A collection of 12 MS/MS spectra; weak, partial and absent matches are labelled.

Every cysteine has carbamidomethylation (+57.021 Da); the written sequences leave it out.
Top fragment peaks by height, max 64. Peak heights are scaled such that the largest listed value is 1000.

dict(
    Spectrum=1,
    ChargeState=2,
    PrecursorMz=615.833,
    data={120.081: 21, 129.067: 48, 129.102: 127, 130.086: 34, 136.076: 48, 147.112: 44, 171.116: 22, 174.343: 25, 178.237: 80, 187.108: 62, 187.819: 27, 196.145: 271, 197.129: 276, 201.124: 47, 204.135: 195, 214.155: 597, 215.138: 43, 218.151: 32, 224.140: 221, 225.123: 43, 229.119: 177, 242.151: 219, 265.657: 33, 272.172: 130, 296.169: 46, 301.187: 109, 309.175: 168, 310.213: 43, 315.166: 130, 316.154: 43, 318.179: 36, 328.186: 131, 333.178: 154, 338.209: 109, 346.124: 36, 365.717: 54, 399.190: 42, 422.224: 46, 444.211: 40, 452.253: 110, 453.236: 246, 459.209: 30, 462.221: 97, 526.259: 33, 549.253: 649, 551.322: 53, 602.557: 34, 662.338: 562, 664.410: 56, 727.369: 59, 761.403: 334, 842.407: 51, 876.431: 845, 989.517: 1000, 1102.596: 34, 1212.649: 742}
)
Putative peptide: QIIDVISEEGK (prob. 99%)
Calculated monoisotopic mass: 1229.6503 Da
Marked peaks: y1-H2O 129.102, y1-NH3 130.086, y1 147.112, y2-NH3 187.108, internal IS 201.124, y2 204.135, a2 214.155, b2-H2O 224.140, b2-NH3 225.123, internal ID 229.119, b2 242.151, y3-H2O 315.166, y3-NH3 316.154, internal IDV 328.186, y3 333.178, b3-NH3 338.209, internal SEE 346.124, y4-H2O 444.211, b4-H2O 452.253, b4-NH3 453.236, internal ISEE 459.209, y4 462.221, y5 549.253, b5-H2O 551.322, y6 662.338, b6-H2O 664.410, y7 761.403, y8 876.431, y9 989.517, y10 1102.596

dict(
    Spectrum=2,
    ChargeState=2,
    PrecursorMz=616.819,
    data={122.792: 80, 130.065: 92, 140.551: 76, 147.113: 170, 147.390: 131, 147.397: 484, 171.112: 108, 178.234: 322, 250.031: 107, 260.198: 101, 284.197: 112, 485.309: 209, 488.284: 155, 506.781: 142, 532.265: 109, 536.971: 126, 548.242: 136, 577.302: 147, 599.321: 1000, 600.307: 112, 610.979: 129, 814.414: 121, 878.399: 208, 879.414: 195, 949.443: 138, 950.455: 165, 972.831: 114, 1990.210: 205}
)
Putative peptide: IGLANM[Oxidation]EAELR (prob. 90%)
Calculated monoisotopic mass: 1231.6231 Da
Marked peaks: b2 171.112, b3 284.197, y4 488.284, y5-H2O 599.321, y7 878.399, y8 949.443, y8 isotope 950.455

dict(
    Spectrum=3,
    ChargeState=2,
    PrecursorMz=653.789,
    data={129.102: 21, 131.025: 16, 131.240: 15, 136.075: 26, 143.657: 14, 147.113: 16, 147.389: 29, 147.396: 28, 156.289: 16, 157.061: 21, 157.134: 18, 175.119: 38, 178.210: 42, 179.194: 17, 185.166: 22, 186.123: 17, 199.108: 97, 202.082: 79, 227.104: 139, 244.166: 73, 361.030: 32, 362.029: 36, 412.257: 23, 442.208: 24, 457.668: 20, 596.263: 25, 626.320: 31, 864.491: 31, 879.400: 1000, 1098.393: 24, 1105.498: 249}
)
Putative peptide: SNPEPWEEYR (prob. 90%)
Calculated monoisotopic mass: 1305.5626 Da
Marked peaks: immonium Y 136.075, y1 175.119, internal PE-CO 199.108, b2 202.082, internal PE 227.104, y4 596.263, y6 879.400, y8 1105.498

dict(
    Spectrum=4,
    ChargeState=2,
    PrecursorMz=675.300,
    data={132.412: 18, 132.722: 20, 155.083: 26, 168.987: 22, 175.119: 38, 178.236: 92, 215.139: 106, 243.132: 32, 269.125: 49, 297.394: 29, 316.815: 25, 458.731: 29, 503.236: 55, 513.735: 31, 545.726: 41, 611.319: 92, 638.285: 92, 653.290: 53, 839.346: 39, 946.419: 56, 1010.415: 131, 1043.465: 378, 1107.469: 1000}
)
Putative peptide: LEPGNSNAMNM[Oxidation]R (prob. 45%); LEPGNSNAM[Oxidation]NMR (prob. 45%)
Too few site-determining ions to place the modification firmly.
Marked peaks under the best match: internal PG 155.083, y1 175.119, a2 215.139, b2 243.132, internal PGN 269.125, y4-CH4SO 503.236, y10-NH3++ 545.726, y5 638.285, y7 839.346, y9-CH4SO 946.419, y9 1010.415, y10-CH4SO 1043.465, y10 1107.469

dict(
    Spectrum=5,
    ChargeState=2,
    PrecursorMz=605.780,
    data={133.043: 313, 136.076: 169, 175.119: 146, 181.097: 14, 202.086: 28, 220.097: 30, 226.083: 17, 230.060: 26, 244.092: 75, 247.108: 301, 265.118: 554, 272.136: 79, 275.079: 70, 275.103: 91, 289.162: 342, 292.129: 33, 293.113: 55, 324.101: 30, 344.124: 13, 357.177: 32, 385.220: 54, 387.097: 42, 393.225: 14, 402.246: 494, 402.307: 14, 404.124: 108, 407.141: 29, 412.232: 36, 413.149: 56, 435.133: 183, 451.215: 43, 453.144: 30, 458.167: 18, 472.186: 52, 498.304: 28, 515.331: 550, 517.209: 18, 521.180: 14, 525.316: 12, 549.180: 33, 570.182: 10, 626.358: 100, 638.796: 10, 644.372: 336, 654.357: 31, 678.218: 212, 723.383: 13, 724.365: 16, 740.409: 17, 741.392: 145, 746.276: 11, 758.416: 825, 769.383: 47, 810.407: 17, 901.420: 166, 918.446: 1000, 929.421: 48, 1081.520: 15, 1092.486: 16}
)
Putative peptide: EYCNELLNR (prob. 99%)
Calculated monoisotopic mass: 1209.5448 Da
Marked peaks: immonium C(cam) 133.043, immonium Y 136.076, y1 175.119, internal NE-H2O 226.083, internal NE 244.092, a2 265.118, y2-NH3 272.136, internal CN 275.079, b2-H2O 275.103, y2 289.162, b2 293.113, internal YC 324.101, internal NEL 357.177, y3-NH3 385.220, y3 402.246, internal CNE 404.124, b3-H2O 435.133, y7-NH3++ 451.215, b3 453.144, y4-NH3 498.304, y4 515.331, internal CNEL 517.209, b4-H2O 549.180, y5-H2O 626.358, y5 644.372, b5-H2O 678.218, y6-H2O 740.409, y6-NH3 741.392, y6 758.416, y7-NH3 901.420, y7 918.446, y8 1081.520

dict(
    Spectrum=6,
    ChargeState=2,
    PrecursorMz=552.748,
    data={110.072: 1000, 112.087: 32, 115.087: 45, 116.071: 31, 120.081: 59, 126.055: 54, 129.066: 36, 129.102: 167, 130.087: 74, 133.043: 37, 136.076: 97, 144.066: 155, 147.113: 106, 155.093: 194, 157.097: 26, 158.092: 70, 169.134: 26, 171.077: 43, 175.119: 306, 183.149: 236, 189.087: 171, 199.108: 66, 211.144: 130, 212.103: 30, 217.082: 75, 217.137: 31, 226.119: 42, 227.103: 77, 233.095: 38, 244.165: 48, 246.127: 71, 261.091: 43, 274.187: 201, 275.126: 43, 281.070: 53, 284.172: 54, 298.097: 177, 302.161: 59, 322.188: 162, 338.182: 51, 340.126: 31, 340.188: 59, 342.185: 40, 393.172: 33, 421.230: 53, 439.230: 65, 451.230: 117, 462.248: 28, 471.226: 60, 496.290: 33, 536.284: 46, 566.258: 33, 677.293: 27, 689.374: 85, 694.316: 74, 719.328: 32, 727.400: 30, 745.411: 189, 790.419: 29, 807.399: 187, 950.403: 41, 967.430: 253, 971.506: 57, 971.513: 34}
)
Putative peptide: HCIQDEFR (prob. 99%)
Calculated monoisotopic mass: 1103.4818 Da
Marked peaks: immonium H 110.072, immonium R-NH3 112.087, immonium F 120.081, immonium C(cam) 133.043, y1-NH3 158.092, y1 175.119, b2 298.097, y2 322.188, b3-H2O 393.172, y3 451.230, y4 566.258, y5-NH3 677.293, y5 694.316, y6 807.399, y7-NH3 950.403, y7 967.430

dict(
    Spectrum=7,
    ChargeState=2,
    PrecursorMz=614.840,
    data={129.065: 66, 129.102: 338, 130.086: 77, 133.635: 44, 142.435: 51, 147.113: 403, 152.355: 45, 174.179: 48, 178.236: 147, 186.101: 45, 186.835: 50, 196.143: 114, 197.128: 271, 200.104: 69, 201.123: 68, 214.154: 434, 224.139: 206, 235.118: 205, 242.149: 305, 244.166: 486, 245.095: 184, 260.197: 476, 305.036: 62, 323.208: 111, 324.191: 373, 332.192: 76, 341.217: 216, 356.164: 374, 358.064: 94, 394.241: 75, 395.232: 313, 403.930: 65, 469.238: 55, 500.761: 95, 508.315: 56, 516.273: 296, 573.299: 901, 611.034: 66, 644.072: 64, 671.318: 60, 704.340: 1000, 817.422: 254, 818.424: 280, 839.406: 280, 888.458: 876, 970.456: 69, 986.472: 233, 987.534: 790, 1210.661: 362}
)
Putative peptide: QLVAIMGPSGAGK (prob. 99%)
Calculated monoisotopic mass: 1227.6645 Da
Marked peaks: internal GA 129.065, y1-H2O 129.102, y1-NH3 130.086, y1 147.113, a2 214.154, b2-H2O 224.139, b2 242.149, b3-H2O 323.208, b3-NH3 324.191, y4 332.192, b3 341.217, b4-H2O 394.241, b4-NH3 395.232, b5-NH3 508.315, y6 516.273, y7 573.299, y8 704.340, y9 817.422, y10 888.458, y11 987.534

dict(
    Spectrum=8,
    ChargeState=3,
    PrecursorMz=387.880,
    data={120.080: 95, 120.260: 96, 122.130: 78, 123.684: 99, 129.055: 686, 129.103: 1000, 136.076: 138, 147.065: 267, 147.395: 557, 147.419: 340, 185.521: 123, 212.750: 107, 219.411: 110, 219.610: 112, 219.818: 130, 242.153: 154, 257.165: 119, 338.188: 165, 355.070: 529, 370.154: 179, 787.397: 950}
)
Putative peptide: KFVEPREEK (prob. 60%)
Marked peaks: immonium F 120.080, y1-H2O 129.103, y6 787.397

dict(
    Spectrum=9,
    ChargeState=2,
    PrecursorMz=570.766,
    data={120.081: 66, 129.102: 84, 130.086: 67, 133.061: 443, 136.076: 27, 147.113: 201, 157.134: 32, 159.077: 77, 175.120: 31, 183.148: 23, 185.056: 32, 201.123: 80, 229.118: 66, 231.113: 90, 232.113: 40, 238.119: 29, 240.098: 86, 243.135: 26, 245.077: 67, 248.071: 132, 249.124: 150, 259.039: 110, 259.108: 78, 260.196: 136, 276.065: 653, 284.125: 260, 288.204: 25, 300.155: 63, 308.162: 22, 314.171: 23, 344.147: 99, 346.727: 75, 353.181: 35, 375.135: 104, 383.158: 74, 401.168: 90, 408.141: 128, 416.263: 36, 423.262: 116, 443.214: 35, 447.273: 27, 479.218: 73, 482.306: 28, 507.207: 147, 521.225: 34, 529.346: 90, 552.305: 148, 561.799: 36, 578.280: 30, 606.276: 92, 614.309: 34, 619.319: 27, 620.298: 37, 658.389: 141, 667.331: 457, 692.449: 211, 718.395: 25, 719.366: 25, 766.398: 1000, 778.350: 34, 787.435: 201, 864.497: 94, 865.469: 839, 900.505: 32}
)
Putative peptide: DCVVDEYIK (prob. 99%)
Calculated monoisotopic mass: 1139.5169 Da
Marked peaks: y1-H2O 129.102, y1-NH3 130.086, immonium Y 136.076, y1 147.113, internal DE 245.077, a2 248.071, y2 260.196, b2 276.065, internal VVD 314.171, internal VDE 344.147, b3 375.135, internal DEY 408.141, y3 423.262, internal VVDE 443.214, internal VDEY 507.207, internal DEYI 521.225, y4 552.305, y5 667.331, y6 766.398, y7 865.469

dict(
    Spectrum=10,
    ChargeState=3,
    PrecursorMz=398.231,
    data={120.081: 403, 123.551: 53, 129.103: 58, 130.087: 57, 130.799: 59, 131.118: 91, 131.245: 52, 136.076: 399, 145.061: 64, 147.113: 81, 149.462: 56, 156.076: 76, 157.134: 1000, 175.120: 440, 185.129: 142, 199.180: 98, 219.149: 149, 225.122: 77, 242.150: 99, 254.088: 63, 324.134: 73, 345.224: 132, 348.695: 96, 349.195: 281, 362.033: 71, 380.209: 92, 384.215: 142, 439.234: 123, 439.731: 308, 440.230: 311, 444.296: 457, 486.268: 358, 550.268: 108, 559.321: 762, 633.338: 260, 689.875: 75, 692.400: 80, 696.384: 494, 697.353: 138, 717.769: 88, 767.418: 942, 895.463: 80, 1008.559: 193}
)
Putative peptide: ALLQAHDVVAR (prob. 99%)
Calculated monoisotopic mass: 1191.6724 Da
Marked peaks: a2 157.134, y1 175.120, b2 185.129, internal LQ 242.150, internal AHD 324.134, y3 345.224, y6++ 348.695, y7++ 384.215, y8-H2O++ 439.234, y8-NH3++ 439.731, y8-NH3++ isotope 440.230, y4 444.296, y5 559.321, y6 696.384, y7 767.418, y8 895.463, y9 1008.559

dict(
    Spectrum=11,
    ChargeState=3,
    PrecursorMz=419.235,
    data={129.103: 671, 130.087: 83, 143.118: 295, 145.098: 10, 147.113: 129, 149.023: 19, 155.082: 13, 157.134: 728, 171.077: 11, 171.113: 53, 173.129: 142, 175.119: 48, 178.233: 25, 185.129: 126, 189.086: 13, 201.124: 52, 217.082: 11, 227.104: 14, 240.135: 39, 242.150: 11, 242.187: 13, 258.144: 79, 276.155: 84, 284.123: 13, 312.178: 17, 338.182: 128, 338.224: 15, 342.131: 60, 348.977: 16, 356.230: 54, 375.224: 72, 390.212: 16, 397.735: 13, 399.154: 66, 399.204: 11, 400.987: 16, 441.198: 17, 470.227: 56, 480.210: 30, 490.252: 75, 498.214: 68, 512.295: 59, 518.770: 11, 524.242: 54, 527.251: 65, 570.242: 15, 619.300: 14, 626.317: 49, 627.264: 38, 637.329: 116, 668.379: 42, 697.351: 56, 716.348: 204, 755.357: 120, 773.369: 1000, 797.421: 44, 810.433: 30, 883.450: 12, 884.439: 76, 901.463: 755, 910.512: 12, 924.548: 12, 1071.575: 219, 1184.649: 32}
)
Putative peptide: ALGIKGPEDVEK (prob. 99%)
Calculated monoisotopic mass: 1254.6820 Da
Marked peaks: y1-H2O 129.103, y1-NH3 130.087, internal LG-CO 143.118, y1 147.113, internal GP 155.082, a2 157.134, internal LG 171.113, b2 185.129, internal PE 227.104, b3 242.150, internal IK 242.187, y2-H2O 258.144, y2 276.155, internal GPE 284.123, internal PED 342.131, internal GIKG 356.230, y3 375.224, internal GPED 399.154, internal PEDV 441.198, y4 490.252, internal PEDVE 570.242, y5 619.300, y6 716.348, y7-H2O 755.357, y7 773.369, y8-H2O 883.450, y8-NH3 884.439, y8 901.463, y10 1071.575, y11 1184.649

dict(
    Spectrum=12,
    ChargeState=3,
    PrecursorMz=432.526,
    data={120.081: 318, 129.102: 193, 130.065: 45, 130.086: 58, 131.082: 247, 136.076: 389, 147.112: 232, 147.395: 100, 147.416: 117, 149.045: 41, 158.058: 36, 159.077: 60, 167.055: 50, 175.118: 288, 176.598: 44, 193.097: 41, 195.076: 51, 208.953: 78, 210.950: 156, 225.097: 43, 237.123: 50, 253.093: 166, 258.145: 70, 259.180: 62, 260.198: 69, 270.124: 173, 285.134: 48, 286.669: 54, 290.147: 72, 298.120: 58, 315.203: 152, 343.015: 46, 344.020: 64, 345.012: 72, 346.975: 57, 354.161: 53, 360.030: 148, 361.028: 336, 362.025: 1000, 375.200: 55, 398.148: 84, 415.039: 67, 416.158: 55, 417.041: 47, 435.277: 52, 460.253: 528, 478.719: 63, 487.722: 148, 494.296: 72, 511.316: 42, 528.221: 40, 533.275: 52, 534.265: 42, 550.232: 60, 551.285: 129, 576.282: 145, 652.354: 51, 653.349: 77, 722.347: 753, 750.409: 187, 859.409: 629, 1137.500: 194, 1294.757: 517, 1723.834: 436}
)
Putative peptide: GTYDHFDGLDR (prob. 99%)
Calculated monoisotopic mass: 1294.5578 Da
Marked peaks: immonium F 120.081, a2 131.082, immonium Y 136.076, b2 159.077, y1 175.118, y2 290.147, internal YDH 416.158, y4 460.253, y8-H2O++ 478.719, y8++ 487.722, y6 722.347, y7 859.409, y9 1137.500

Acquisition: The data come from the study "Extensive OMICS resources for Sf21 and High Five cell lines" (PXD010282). The study covers Spodoptera frugiperda and Trichoplusia ni. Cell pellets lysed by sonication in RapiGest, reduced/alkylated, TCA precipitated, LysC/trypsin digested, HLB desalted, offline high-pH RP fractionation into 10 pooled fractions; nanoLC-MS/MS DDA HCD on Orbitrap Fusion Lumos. Enzymatic digestion was performed using trypsin. Multiply charged fragments may be listed at their singly charged m/z, since the data were charge-deconvoluted.